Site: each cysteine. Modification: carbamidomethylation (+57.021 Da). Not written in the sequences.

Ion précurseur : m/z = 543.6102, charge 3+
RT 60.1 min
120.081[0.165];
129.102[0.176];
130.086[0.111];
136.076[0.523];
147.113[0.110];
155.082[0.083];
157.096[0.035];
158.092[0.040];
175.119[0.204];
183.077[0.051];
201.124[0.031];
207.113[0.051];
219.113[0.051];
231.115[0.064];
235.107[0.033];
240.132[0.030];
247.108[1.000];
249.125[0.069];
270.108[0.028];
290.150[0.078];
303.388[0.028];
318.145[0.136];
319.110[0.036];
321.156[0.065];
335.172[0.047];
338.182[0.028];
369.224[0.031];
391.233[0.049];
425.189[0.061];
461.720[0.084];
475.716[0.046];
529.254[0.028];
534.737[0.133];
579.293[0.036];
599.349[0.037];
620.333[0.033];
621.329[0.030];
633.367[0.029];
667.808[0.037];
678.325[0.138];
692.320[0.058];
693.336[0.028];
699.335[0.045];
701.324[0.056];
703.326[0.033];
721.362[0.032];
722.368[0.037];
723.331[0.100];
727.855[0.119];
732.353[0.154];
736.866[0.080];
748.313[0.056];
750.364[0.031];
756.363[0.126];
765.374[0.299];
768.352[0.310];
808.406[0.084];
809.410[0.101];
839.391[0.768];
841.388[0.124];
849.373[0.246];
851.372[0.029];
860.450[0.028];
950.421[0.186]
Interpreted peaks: 129.102 a2, 130.086 y1-NH3, 147.113 y1, 157.096 b2, 599.349 y7, 692.320 b15++, 693.336 y14++, 727.855 y15-H2O++, 736.866 y15++, 756.363 y16-H2O++, 765.374 y16++
Peptide matches:
#1 VGSLDNVGHLPAGGAVK plus a calcium ion in place of two protons (+37.947 Da), site not determined - 40%

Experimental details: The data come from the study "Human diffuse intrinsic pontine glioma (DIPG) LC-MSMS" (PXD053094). Sample source (organism): Homo sapiens. Whole-cell lysates of DIPG cells immunoprecipitated with anti-Flag affinity gel, eluates run on SDS-PAGE, Coomassie-stained bands excised, in-gel digested and analysed by LC-MS/MS on a Q Exactive HF; database search against human UniProt at 1% FDR. Recorded for this sample: material: anti-Flag immunoprecipitate from whole-cell lysate; extract: Flag affinity pull-down, SDS-PAGE gel bands. The digest was prepared with trypsin. Acquisition details: instrument Q Exactive HF, fragmentation HCD.